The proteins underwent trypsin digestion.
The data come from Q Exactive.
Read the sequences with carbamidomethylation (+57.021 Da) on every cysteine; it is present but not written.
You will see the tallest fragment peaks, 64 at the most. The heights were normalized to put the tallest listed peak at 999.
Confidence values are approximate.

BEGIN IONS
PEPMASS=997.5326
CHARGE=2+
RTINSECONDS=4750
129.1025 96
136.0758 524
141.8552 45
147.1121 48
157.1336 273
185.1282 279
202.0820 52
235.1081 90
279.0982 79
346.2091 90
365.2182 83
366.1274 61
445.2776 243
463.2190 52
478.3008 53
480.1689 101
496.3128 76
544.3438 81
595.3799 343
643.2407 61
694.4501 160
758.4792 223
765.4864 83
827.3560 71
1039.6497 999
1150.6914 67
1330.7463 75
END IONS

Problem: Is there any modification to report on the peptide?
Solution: Modifications to report: none.

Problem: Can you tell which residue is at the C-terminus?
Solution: K, lysine.

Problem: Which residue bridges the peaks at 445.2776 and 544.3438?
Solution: That is a gap of 99.0662, so it matches valine (V) (residue mass 99.0684).

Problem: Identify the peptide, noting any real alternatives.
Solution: AIYDSNYQPAITLVVAQK - 99%

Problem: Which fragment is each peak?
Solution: y1 at 147.11; y3 at 346.21; y4 at 445.28; y5 at 544.34; y7 at 758.48; y10 at 1039.65; b2 at 185.13; b4 at 463.22; b7 at 827.36; y1-H2O at 129.10; y11-NH3 at 1150.69; a2 at 157.13; int. SN at 202.08; int. YD at 279.10; int. YDS at 366.13; int. YDSN at 480.17; int. PAITL at 496.31; int. PAITLV at 595.38; immonium Y at 136.08

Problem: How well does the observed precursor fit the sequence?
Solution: Taking 997.5333 as the calculated m/z, the error equals -0.7 ppm.

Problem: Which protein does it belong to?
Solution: AGO2A (K4LRQ8), residues 899 to 916; number of other genes with the same peptide: 1.

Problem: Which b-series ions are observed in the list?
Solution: b2, b4 and b7.

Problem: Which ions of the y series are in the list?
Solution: y1, y3, y4, y5, y7 and y10.